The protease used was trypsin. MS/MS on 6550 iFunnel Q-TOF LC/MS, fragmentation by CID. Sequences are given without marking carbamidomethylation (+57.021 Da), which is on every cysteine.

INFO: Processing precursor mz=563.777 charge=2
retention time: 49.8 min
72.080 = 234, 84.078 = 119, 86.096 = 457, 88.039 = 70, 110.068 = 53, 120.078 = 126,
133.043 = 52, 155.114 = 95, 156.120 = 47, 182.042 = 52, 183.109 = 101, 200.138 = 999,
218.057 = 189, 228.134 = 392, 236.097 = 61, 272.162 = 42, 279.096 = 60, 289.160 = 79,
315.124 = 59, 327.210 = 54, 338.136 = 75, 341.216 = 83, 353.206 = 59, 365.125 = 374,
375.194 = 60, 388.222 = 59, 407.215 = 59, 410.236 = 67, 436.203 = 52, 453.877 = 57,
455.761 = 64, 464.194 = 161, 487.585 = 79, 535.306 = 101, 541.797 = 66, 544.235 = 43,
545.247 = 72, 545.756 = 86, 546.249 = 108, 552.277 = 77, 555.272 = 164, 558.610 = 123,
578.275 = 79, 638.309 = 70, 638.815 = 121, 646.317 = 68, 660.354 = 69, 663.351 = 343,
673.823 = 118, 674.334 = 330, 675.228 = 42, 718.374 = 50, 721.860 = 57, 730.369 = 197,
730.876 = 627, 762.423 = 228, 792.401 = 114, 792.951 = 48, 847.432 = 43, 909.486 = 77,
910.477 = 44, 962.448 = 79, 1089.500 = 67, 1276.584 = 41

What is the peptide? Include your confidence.
CGFVQFVNR (confidence 99%)

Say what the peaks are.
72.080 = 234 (immonium V), 84.078 = 119 (?), 86.096 = 457 (?), 88.039 = 70 (?), 110.068 = 53 (?), 120.078 = 126 (immonium F),
133.043 = 52 (a1), 155.114 = 95 (?), 156.120 = 47 (?), 182.042 = 52 (?), 183.109 = 101 (?), 200.138 = 999 (?),
218.057 = 189 (b2), 228.134 = 392 (?), 236.097 = 61 (?), 272.162 = 42 (?), 279.096 = 60 (?), 289.160 = 79 (y2),
315.124 = 59 (?), 327.210 = 54 (?), 338.136 = 75 (?), 341.216 = 83 (?), 353.206 = 59 (?), 365.125 = 374 (b3),
375.194 = 60 (?), 388.222 = 59 (y3), 407.215 = 59 (?), 410.236 = 67 (?), 436.203 = 52 (?), 453.877 = 57 (?),
455.761 = 64 (?), 464.194 = 161 (b4), 487.585 = 79 (?), 535.306 = 101 (?), 541.797 = 66 (?), 544.235 = 43 (?),
545.247 = 72 (?), 545.756 = 86 (?), 546.249 = 108 (?), 552.277 = 77 (?), 555.272 = 164 (?), 558.610 = 123 (?),
578.275 = 79 (?), 638.309 = 70 (?), 638.815 = 121 (?), 646.317 = 68 (y5-17), 660.354 = 69 (?), 663.351 = 343 (y5),
673.823 = 118 (?), 674.334 = 330 (?), 675.228 = 42 (?), 718.374 = 50 (?), 721.860 = 57 (?), 730.369 = 197 (?),
730.876 = 627 (?), 762.423 = 228 (y6), 792.401 = 114 (?), 792.951 = 48 (?), 847.432 = 43 (?), 909.486 = 77 (y7),
910.477 = 44 (?), 962.448 = 79 (?), 1089.500 = 67 (?), 1276.584 = 41 (?)

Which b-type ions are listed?
b2, b3 and b4.

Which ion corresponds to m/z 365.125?
The identity of the m/z 365.125 peak is b3: the first 3 residues (CGF), charge 1+.

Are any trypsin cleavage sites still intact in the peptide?
No.